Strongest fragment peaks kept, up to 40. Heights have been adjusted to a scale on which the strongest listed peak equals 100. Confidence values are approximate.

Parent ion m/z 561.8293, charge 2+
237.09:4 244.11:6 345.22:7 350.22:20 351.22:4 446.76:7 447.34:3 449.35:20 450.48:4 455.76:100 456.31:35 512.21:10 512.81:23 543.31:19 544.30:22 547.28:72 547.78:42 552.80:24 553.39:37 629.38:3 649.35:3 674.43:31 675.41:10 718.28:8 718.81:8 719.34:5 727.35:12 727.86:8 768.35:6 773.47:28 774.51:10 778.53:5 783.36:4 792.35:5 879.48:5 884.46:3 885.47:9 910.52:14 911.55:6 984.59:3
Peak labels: y2 (244.11) | y3 (345.22) | y6 (674.43) | y7 (773.47) | y8 (910.52) | y8²⁺ (455.76) | y9²⁺ (512.21) | b3 (350.22) | b4 (449.35) | b6 (649.35) | b7 (778.53) | b8 (879.48) | y5-H2O (543.31) | y8-H2O²⁺ (446.76) | y5-NH3 or b5-H2O (544.30) | precursor-H2O²⁺ (552.80) | b3 13C (351.22) | b4 13C (450.48) | y6 13C (675.41) | y7 13C (774.51) | y8 13C (911.55)
Candidate sequences:
1. VLHVISETPK (confidence 99%)
Modified residues: none; Calculated mass: 1121.6445 Da; Precursor mass error: -0.4 ppm; Protein: General transcription and DNA repair factor IIH helicase subunit XPD/RAD3 (RAD3, P06839); Measured neutral mass: 1121.644 Da; Order taken from the database: I5-S6, P9-K10

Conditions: Organism of origin: Saccharomyces cerevisiae. Protease: trypsin. Recorded on Orbitrap Eclipse. Fragments were measured at unit resolution, so match them within 0.5 m/z.